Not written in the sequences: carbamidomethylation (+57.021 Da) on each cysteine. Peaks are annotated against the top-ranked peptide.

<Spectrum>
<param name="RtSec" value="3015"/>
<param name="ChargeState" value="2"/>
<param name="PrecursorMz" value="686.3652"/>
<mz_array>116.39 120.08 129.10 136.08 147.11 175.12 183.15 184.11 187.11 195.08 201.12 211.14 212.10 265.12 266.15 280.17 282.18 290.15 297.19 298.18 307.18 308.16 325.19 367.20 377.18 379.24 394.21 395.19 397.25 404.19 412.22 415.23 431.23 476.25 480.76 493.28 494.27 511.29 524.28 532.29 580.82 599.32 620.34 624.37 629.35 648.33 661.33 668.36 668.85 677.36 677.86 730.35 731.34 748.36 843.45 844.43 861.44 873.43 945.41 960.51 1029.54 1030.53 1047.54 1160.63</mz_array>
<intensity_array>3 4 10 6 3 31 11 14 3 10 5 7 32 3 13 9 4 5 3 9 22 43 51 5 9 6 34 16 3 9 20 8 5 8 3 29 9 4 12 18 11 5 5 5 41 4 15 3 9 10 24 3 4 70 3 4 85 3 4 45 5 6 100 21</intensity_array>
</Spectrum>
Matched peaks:
175.12,y1 +R
290.15,y2 +D
404.19,y3 +N
532.29,y4 +K
661.33,y5 +E
748.36,y6 +S
861.44,y7 +L
431.23,y7++
960.51,y8 +V
480.76,y8++
1047.54,y9 +S
524.28,y9++
1160.63,y10 +L
580.82,y10++
629.35,y11++ +P
212.10,b2 +NP
325.19,b3 +L
412.22,b4 +S
511.29,b5 +V
624.37,b6 +L
599.32,b11++
730.35,y6-H2O
844.43,y7-NH3
1029.54,y9-H2O
1030.53,y9-NH3
620.34,y11-H2O++
195.08,b2-NH3
307.18,b3-H2O
308.16,b3-NH3
394.21,b4-H2O
395.19,b4-NH3
493.28,b5-H2O
184.11,a2
297.19,a3
677.36,precursor-H2O++
677.86,precursor-NH3++
183.15,int. PL-CO
187.11,int. SV
201.12,int. LS
211.14,int. PL
280.17,int. PLS-H2O
298.18,int. PLS
397.25,int. PLSV
Candidate sequences:
1. NPLSVLSEKNDR - 0.99
PTMs: none
Formula: C57H98N18O21
Explained intensity: 88%
Precursor neutral mass: 1370.716 Da
Order not shown by the fragments: none

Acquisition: Taxonomy: Segatella baroniae B14. Sample details: strain: B14; material: cells; medium: M2-B. The enzyme used for digestion was trypsin. Which instrument and fragmentation? Q Exactive HF and HCD.